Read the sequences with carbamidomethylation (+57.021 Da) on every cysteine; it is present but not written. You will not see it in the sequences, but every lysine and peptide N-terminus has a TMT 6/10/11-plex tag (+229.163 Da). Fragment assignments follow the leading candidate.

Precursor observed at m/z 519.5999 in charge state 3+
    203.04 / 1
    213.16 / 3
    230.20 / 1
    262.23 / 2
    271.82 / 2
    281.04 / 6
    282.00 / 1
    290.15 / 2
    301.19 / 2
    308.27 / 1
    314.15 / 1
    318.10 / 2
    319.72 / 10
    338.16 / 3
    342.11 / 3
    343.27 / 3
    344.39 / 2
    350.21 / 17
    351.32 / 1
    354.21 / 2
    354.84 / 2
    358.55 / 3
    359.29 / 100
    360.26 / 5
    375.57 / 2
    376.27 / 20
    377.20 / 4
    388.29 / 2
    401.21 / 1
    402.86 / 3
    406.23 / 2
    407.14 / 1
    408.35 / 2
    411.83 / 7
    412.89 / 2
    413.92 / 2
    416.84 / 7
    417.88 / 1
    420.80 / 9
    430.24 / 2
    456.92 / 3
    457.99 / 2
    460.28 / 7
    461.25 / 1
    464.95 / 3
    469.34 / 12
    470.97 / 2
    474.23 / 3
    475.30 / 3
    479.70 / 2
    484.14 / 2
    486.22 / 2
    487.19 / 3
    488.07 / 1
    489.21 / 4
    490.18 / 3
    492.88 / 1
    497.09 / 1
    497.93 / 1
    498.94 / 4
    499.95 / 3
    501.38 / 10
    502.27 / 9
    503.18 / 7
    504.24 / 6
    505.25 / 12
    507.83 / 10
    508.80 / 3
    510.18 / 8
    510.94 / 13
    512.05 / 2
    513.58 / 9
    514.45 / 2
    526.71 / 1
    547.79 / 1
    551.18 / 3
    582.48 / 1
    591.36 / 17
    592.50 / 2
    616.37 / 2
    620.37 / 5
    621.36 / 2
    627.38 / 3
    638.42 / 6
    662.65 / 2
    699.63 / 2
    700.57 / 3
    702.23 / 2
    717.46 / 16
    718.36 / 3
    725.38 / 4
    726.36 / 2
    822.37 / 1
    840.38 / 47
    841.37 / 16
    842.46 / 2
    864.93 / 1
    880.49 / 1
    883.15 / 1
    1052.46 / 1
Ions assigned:
319.72,b(4) 2+
359.29,y(4) 2+ or y(1)-NH3
376.27,y(1)
377.20,y(1) iso1
416.84,y(5) 2+
420.80,b(6) 2+
469.34,b(7) 2+
505.25,y(2)
513.58,precursor-H2O 3+
591.36,b(9) 2+
638.42,b(4)
717.46,y(4)
718.36,y(4) iso1
725.38,b(5)
726.36,b(5) iso1
840.38,b(6)
841.37,b(6) iso1
Sequences that fit:
#1 SSFSSDPDEK (confidence 99%)
Modifications: only the fixed ones
Precursor mass error: +0.5 ppm
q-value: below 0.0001

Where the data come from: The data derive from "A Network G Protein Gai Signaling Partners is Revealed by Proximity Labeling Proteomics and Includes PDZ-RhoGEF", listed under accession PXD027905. The biological source of the sample is Homo sapiens. Protein cleavage by trypsin. Note that the data were acquired on Orbitrap Fusion with CID fragmentation. Fragment tolerance: 0.5 m/z.